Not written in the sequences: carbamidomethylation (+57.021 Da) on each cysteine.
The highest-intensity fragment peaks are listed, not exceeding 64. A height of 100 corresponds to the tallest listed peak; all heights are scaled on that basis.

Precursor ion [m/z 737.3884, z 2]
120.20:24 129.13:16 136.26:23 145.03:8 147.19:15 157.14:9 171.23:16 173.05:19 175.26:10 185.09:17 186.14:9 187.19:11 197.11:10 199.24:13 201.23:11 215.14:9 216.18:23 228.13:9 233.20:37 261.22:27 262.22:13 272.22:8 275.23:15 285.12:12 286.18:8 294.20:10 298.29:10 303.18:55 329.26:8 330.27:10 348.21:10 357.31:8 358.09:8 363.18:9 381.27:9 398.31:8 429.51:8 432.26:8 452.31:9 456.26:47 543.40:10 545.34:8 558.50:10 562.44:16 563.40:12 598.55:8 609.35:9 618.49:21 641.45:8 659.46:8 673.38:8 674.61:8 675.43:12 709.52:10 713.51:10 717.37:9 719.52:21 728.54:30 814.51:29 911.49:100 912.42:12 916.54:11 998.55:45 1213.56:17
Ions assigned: 175.26 = y1 +R, 303.18 = y2 +Q, 618.49 = y5 +SLD, 717.37 = y6 +V, 814.51 = y7 +P, 911.49 = y8 +P, 456.26 = y8²⁺, 998.55 = y9 +S, 1213.56 = y11 +SQ, 261.22 = b2 +LF, 348.21 = b3 +S, 157.14 = y1-H2O, 285.12 = y2-H2O, 598.55 = y11-H2O²⁺, 330.27 = b3-H2O, 545.34 = b5-H2O, 233.20 = a2, 728.54 = precursor-H2O²⁺, 120.20 = F immonium, 912.42 = y8 M+1
Peptide matches: {"LFSQSPPVSLDQR": "99%"}
PTMs: none
Formula: C65H104N18O21
Calculated monoisotopic mass: 1472.7623 Da
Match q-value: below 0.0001

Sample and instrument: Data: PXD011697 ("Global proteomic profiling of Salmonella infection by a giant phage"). Sample source (organism): Salmonella phage SPN3US. Cells pelleted, boiled in SDS buffer, separated on 12% SDS-PAGE, each lane cut into six slices, reduced (TCEP), alkylated (iodoacetamide), trypsin digested in gel; HPLC-ESI-MS/MS on Orbitrap Fusion Lumos. Sample conditions: material: cells; medium: M9CA medium with glucose. Proteins were subjected to digestion with trypsin. The peptides were measured on Orbitrap Fusion Lumos. Fragments were measured at unit resolution, so match them within 0.5 m/z.